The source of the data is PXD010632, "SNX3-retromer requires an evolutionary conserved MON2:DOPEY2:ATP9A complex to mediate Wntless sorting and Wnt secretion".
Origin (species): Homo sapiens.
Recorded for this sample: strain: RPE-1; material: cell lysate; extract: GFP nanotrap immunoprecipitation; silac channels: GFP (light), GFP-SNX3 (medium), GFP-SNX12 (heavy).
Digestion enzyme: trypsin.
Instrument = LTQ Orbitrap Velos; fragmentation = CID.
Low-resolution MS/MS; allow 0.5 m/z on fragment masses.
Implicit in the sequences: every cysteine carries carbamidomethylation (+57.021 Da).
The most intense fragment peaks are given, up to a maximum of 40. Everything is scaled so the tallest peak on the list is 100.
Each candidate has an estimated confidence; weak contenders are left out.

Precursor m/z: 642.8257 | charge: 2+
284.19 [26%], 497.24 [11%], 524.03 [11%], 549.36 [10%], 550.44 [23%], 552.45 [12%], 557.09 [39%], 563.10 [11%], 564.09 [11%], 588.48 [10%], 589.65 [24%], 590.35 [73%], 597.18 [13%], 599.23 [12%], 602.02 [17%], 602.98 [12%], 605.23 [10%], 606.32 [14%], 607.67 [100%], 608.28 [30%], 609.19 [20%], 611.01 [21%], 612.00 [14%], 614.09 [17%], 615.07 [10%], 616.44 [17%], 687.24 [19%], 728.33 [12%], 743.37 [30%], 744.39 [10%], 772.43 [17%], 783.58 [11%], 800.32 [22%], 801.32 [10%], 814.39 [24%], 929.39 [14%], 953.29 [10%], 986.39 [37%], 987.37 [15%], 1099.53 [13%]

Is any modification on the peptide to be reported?
Yes, a heavy SILAC label on R13.

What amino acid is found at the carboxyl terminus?
Arginine, symbol R.

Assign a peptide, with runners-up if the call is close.
* GQLGDAVSGTDVR[Label:13C(6)15N(4)] (prob. 0.98)

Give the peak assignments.
284.19 = y2+; 550.44 = y11++; 557.09 = y5+; 728.33 = b8+; 743.37 = y7+; 744.39 = y7+ iso1; 814.39 = y8+; 929.39 = y9+; 986.39 = y10+; 987.37 = y10+ iso1; 1099.53 = y11+

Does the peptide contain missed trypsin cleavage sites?
No.